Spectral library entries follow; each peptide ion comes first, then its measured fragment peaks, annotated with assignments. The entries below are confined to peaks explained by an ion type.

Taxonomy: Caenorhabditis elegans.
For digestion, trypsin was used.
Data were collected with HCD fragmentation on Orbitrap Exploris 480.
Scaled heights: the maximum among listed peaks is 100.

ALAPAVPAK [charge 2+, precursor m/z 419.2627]
129.102 29 y(1)-H2O
130.085 12 y(1)-NH3
141.101 9 internal-AP-CO
147.112 28 y(1)
157.133 94 a(2)
169.096 21 internal-AP
185.127 100 b(2)
197.127 7 internal-VP
218.149 30 y(2)
240.132 5 internal-APA
256.165 11 b(3)
268.164 9 internal-PAV
291.683 77 y(6)²⁺
297.192 7 y(3)-H2O
315.201 92 y(3)
327.202 8 y(7)²⁺
339.200 8 internal-APAV
414.268 13 y(4)
485.309 14 y(5)
582.358 55 y(6)
653.396 35 y(7)
Match confidence: 0.99

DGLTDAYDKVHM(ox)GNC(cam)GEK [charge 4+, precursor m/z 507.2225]
129.102 100 y(1)-H2O
130.086 31 y(1)-NH3
136.075 48 Imm-Y
145.060 35 a(2)
147.112 40 y(1)
173.056 36 b(2)
286.142 19 b(3)
406.160 18 y(7)²⁺
508.895 16 y(13)³⁺
580.916 59 y(15)³⁺
588.277 46 y(10)²⁺
645.785 27 y(11)²⁺
664.266 19 y(6)
727.315 31 y(12)²⁺
730.829 32 y(13)-CH4SO²⁺
762.832 35 y(13)²⁺
820.347 39 y(14)²⁺
948.355 21 y(8)
Match confidence: 0.99

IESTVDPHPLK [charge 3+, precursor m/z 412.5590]
129.102 45 y(1)-H2O
130.086 42 y(1)-NH3
147.112 64 y(1)
215.138 83 a(2)
243.132 43 b(2)
296.183 53 y(5)²⁺
357.248 88 y(3)
403.227 11 y(7)²⁺
476.295 18 y(4)-H2O
494.305 13 y(4)
591.358 100 y(5)
706.387 30 y(6)
805.446 23 y(7)
Match confidence: 0.99

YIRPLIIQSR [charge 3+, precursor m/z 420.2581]
136.075 100 Imm-Y
175.118 48 y(1)
249.159 38 a(2)
262.150 23 y(2)
373.183 19 y(3)-NH3
390.207 92 y(3)
433.257 15 b(3)
491.812 47 y(8)²⁺
503.291 93 y(4)
548.352 39 y(9)²⁺
615.395 29 a(5)
616.380 20 y(5)
643.389 91 b(5)
728.475 27 a(6)
756.477 60 b(6)
Match confidence: 0.99